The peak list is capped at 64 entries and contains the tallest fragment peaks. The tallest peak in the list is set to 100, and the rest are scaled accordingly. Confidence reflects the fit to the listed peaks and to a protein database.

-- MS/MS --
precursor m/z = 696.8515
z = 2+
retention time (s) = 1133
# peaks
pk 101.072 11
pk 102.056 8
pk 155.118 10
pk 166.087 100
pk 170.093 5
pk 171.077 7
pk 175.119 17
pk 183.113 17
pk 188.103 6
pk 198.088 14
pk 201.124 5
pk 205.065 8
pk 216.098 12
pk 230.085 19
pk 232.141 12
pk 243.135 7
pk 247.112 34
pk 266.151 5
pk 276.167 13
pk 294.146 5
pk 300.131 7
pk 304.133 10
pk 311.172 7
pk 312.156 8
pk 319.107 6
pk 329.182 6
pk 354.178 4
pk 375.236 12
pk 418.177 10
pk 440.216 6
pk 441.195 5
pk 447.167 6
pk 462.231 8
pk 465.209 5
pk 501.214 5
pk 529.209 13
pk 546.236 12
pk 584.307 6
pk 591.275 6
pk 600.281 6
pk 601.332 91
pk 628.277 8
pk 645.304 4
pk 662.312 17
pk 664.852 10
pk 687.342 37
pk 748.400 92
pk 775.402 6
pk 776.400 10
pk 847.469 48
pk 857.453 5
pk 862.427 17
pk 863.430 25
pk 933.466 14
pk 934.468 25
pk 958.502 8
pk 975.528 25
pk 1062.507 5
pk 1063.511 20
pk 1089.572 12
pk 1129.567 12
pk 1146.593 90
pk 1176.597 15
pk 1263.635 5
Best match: VM[Oxidation]GNQVFPEVTR - 0.99
Modified residues: oxidation on M2
Mass error: +1.2 ppm
Bond coverage: 9 of 11
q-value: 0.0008
Source protein: Plakophilin-1 (PKP1, Q13835)
Residues: 631-642
Protein's organism: Homo sapiens
Precursor neutral mass: 1391.688 Da
Fragment ions: 101.072 Q immonium, 102.056 E immonium, 175.119 y(1), 183.113 b(2)-CH4SO, 201.124 int VT, 205.065 int M[Oxidation]G, 247.112 b(2), 276.167 y(2), 300.131 int GNQ, 304.133 b(3), 319.107 int M[Oxidation]GN, 354.178 b(4)-CH4SO, 375.236 y(3), 418.177 b(4), 447.167 int M[Oxidation]GNQ, 529.209 b(5)-NH3, 546.236 b(5), 584.307 y(5)-NH3, 601.332 y(5), 628.277 b(6)-NH3, 645.304 b(6), 664.852 prec-CH4SO++, 748.400 y(6), 847.469 y(7), 958.502 y(8)-NH3, 975.528 y(8), 1089.572 y(9), 1129.567 y(10)-NH3, 1146.593 y(10)
Apparently also in the isolation window: QSLEASLAETEGR, 2+, precursor 695.85. Ions: 216.098 b(2), 232.141 y(2), 329.182 b(3), 462.231 y(4), 591.275 y(5), 662.312 y(6), 862.427 y(8), 933.466 y(9), 1062.507 y(10)

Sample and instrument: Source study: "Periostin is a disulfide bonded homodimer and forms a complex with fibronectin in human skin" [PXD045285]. The analysed material came from Homo sapiens. Sample details: material: skin; fraction: lower gel band. Protease used: trypsin. Data were collected with HCD fragmentation on Orbitrap Eclipse.